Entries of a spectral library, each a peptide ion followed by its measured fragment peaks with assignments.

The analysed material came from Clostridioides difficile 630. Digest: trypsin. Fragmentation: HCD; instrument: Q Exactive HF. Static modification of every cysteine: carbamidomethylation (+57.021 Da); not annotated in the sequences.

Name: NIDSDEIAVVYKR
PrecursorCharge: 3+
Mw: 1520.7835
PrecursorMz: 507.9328
mass_to_charge: [110.071,120.081,129.103,130.087,131.082,136.076,141.102,143.118,147.113,155.118,175.071,175.119,183.113,185.056,185.128,200.139,203.066,203.121,212.067,228.135,229.094,230.150,245.077,300.083,303.215,318.093,332.108,429.127,447.137,466.279,545.331,565.346,655.361,664.414,674.374,726.398,735.451,787.458,848.539,977.577]
abundance: [9,12,18,8,8,25,18,9,13,24,8,27,23,10,10,90,12,15,7,11,8,15,20,15,8,16,12,8,24,25,8,45,13,41,17,11,100,10,30,10]
ion: [null,null,null,null,null,"imm. Y",null,null,null,null,"int(DS-CO)","y1",null,"int(DS-H2O)","int(IA)","a2","int(DS)",null,null,"b2",null,null,"int(DE)","int(DSD-H2O)","y2","int(DSD)","int(SDE)",null,"int(DSDE)","y3",null,"y4",null,"y5",null,null,"y6",null,"y7","y8"]
Posterior probability: 99%

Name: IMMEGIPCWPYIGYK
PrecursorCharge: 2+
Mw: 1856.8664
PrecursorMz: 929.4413
mass_to_charge: [104.053,120.081,129.103,136.076,147.113,169.134,187.144,215.139,217.137,226.119,245.132,258.091,261.090,261.123,263.088,300.155,305.999,313.193,318.112,338.171,353.159,367.196,403.201,431.193,444.170,444.236,449.151,469.212,480.282,486.239,534.240,562.239,647.327,704.286,740.399,789.374,817.372,926.489,927.477,1183.563]
abundance: [9,15,18,18,12,28,23,16,38,15,34,22,22,9,9,19,10,13,48,10,8,17,24,20,34,8,17,10,15,11,18,12,8,14,76,12,22,19,9,100]
ion: ["imm. M",null,"y1-H2O","imm. Y","y1",null,null,null,"a2",null,"b2","int(PC)","int(ME)","int(PY)","int(MM)","int(EGI)",null,null,"int(MEG)",null,null,"y3",null,null,"int(PCW)",null,"int(MMEG)",null,"y4",null,"a5","b5",null,"int(PCWPY)","y6",null,"int(PCWPYI)",null,null,"y9"]
Posterior probability: 99%

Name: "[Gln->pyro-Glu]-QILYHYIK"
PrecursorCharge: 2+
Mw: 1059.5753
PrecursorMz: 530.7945
mass_to_charge: [110.072,120.081,129.066,129.102,130.087,136.076,143.118,147.113,171.113,175.119,197.129,228.134,249.160,260.196,273.134,280.663,301.130,305.995,307.145,338.208,362.195,396.202,414.213,418.738,423.260,464.193,542.308,549.284,560.319,577.277,610.335,627.322,638.330,690.362,719.377,723.382,773.401,801.396,836.466,889.477]
abundance: [51,19,14,65,61,100,33,65,10,9,69,5,27,16,27,9,85,8,5,13,11,17,36,14,43,48,4,15,62,25,26,4,48,5,9,51,12,27,15,4]
ion: ["imm. H",null,null,"y1-H2O","y1-NH3","imm. Y",null,"y1",null,null,"a2",null,null,"y2","int(YH-CO)","y4 2+","int(YH)",null,null,"b3","y5 2+",null,"int(LYH)","y6 2+","y3","int(YHY)","y4-H2O",null,"y4","int(LYHY)","a5",null,"b5",null,null,"y5","a6","b6","y6",null]
Posterior probability: 99%

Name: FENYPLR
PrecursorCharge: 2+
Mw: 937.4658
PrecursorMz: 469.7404
mass_to_charge: [102.056,103.055,110.072,113.071,120.081,129.103,130.066,130.087,136.076,147.113,175.119,183.150,186.092,210.310,211.145,217.097,235.108,246.182,249.124,250.122,275.208,277.118,288.204,302.100,367.213,368.229,385.256,391.163,416.723,501.378,548.321,558.278,645.360,662.362,675.377,773.395,774.382,790.403,791.406,802.376]
abundance: [3,5,3,2,100,18,2,6,17,8,11,3,5,3,3,4,2,3,24,4,2,10,2,2,3,9,16,3,2,2,10,2,5,41,5,4,4,4,16,3]
ion: ["imm. E",null,null,null,"imm. F",null,null,null,"imm. Y",null,"y1","int(PL-CO)",null,null,"int(PL)",null,null,null,"a2",null,null,"b2","y2",null,null,"y3-NH3","y3","b3",null,null,"y4",null,null,"y5",null,"y6-H2O","y6-NH3",null,"y6",null]
Posterior probability: 99%